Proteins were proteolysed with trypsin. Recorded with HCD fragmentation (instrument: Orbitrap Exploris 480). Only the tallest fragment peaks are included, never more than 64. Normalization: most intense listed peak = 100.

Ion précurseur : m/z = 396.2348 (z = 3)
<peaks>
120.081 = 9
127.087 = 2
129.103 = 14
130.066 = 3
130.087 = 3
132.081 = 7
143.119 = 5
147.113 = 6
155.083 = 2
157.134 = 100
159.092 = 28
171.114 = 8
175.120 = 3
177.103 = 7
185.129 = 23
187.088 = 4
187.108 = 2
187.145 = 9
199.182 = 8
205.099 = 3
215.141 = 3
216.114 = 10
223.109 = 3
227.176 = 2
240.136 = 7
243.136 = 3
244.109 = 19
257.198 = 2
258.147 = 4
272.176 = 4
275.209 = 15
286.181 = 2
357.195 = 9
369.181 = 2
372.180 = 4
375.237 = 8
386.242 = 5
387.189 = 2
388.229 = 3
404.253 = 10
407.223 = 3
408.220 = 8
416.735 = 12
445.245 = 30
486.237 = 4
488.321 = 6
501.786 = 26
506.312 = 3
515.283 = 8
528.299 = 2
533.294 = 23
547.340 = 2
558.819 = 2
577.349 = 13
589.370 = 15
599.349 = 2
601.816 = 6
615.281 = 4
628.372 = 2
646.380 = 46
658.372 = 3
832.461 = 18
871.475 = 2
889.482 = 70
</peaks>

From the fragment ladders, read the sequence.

Precursor: m/z 396.2348; charge: 3+; neutral mass: 1185.683 Da.

y series, C-terminal residue first, counted from water plus a proton (19.018):
y1 147.113: +128.095 = K
y2 275.209: +128.096 = K
y3 404.253: +129.044 = E
y4 533.294: +129.041 = E
y5 646.380: +113.086 = L/I
y6 832.461: +186.081 = W
y7 889.482: +57.021 = G
From the last y ion up to MH+: 297.21 = an unread stretch

Together the steps give [297.21 Da]GWLEEKK, with each open stretch written as its mass. Mass does not tell L from I, so L stands for either.

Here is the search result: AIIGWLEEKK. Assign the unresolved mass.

The gap of 297.21 is AII, calculated 297.205.
Whole peptide: calculated 1185.676 Da, measured 1185.683.

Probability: 0.99
Peak annotations:
147.113  y1
275.209  y2
404.253  y3
533.294  y4
646.380  y5
832.461  y6
416.735  y6^2
889.482  y7
445.245  y7^2
501.786  y8^2
185.129  b2
129.103  y1-18
130.087  y1-17
257.198  y2-18
386.242  y3-18
515.283  y4-18
258.147  y4-18^2
628.372  y5-18
408.220  y6-17^2
871.475  y7-18
157.134  a2
143.119  int IG-28
171.114  int IG
199.182  int II-28
215.141  int LE-28
216.114  int GW-28
227.176  int II
243.136  int LE
244.109  int GW
357.195  int IGW
369.181  int EEK-18
372.180  int LEE
387.189  int EEK
486.237  int GWLE
159.092  imm. W